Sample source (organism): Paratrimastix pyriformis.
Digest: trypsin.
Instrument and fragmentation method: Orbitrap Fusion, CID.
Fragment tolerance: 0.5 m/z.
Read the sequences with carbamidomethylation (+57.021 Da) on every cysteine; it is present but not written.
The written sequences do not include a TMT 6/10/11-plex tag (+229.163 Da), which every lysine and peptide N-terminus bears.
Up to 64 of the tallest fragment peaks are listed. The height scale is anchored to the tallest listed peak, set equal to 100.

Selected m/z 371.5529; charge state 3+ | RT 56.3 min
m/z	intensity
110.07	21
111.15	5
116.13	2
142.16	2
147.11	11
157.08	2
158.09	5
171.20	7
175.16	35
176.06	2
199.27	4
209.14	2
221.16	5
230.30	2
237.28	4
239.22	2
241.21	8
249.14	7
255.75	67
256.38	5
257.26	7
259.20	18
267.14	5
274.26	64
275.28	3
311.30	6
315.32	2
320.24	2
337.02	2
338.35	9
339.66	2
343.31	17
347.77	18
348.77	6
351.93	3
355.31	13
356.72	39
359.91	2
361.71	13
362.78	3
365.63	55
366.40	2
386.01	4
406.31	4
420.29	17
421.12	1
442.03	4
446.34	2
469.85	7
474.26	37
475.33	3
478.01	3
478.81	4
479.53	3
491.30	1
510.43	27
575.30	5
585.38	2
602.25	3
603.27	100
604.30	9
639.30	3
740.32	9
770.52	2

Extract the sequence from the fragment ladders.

With a charge of 3+, the precursor at m/z 371.5529 amounts to 1111.637 Da as a neutral molecule.

With water plus a proton (19.018) as the starting point, the y ladder from the C-terminus reads:
y1 175.16: +156.14 = R
y2 274.26: +99.10 = V
y4 510.43: +236.17 = possibly H + V (order not shown)
y5 639.30: +128.87 = E
y6 770.52: +131.22 = M
Interval from the last y ion to the full peptide (MH+): 342.12 = L/I with the terminal +229.16

b series, reading in from the N-terminus, initial value a proton (1.007):
b1 343.31: +342.30 = L/I with the terminal +229.16
b2 474.26: +130.95 = M
b3 603.27: +129.01 = E
b4 740.32: +137.05 = H
(MH+ - H2O) less the final b ion: 354.31 = a gap (residues unknown)

From b 740.32, y 274.26 and the neutral mass: 99.07 = V

The peptide that matches is LMEHVVR, with a calculated mass of 1111.637 Da. The masses do not tell L from I, so that choice is not read from the ladders.

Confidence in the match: very strong, 99%
Peak annotations: y1+ +R (175.16) | y2+ +V (274.26) | y4+ +HV (510.43) | y4++ (255.75) | y5+ +E (639.30) | y5++ (320.24) | y6+ +M (770.52) | b1+ +L (343.31) | b2+ +M (474.26) | b3+ +E (603.27) | b4+ +H (740.32) | b5++ +V (420.29) | b6++ +V (469.85) | y1-NH3+ (158.09) | y3-H2O+ (355.31) | b4-H2O++ (361.71) | a1+ (315.32) | a3+ (575.30) | parent-H2O+++ (365.63) | Imm-H (110.07) | b2+ 13C (475.33) | b3+ 13C (604.30)